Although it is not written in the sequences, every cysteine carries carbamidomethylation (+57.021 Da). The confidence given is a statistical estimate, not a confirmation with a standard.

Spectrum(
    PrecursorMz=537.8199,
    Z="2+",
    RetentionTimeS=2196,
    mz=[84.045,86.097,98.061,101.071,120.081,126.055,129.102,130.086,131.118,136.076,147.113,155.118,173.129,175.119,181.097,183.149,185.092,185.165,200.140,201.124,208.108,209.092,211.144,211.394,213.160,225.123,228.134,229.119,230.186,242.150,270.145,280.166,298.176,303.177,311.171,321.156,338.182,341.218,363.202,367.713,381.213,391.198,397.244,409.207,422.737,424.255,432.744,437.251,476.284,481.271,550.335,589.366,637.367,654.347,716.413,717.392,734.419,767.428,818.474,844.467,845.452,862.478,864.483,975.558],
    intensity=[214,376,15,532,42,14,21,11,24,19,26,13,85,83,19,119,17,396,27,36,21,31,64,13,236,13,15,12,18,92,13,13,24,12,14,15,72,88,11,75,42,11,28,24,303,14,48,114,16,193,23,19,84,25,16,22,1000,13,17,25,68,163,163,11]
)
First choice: VLQPSIVYR, 99%
Molecular formula: C50H83N13O13
Calculated mass: 1073.6233 Da
Precursor error: +1.8 ppm
Share of listed intensity explained: 79%
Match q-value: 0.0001
Protein match: Sll0022 protein (sll0022, Q55659)
Protein positions: 174-182
Species: Synechocystis sp.
Precursor neutral mass: 1073.625 Da
Order taken from the database: none
Fragment assignments: imm Q-NH3 at 84.045, imm L/I at 86.097, imm Q at 101.071, imm Y at 136.076, SI-CO internal at 173.129, y1+ at 175.119, PS internal at 185.092, a2+ at 185.165, SI internal at 201.124, b2+ at 213.160, LQ internal at 242.150, PSI-H2O internal at 280.166, PSI internal at 298.176, y2-NH3+ at 321.156, y2+ at 338.182, b3+ at 341.218, y6++ at 367.713, PSIV internal at 397.244, y7-H2O++ at 422.737, y3+ at 437.251, y4+ at 550.335, y5+ at 637.367, y6-H2O+ at 716.413, y6-NH3+ at 717.392, y6+ at 734.419, y7-H2O+ at 844.467, y7-NH3+ at 845.452, y7+ at 862.478, y8+ at 975.558

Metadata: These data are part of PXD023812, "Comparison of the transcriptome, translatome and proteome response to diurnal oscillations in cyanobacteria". Sample species: Synechocystis sp. PCC 6803 substr. GT-I. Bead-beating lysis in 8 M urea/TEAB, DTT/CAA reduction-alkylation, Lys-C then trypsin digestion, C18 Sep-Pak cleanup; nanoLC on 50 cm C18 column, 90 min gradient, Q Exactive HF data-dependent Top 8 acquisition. Recorded for this sample: strain: PCC 6803 substrain GT-I; material: cells; medium: BG-11; setting: turbidostat photobioreactor, artificial day-night light regime, 7% CO2. enzyme=trypsin. Precursors were fragmented using HCD; instrument: Q Exactive HF.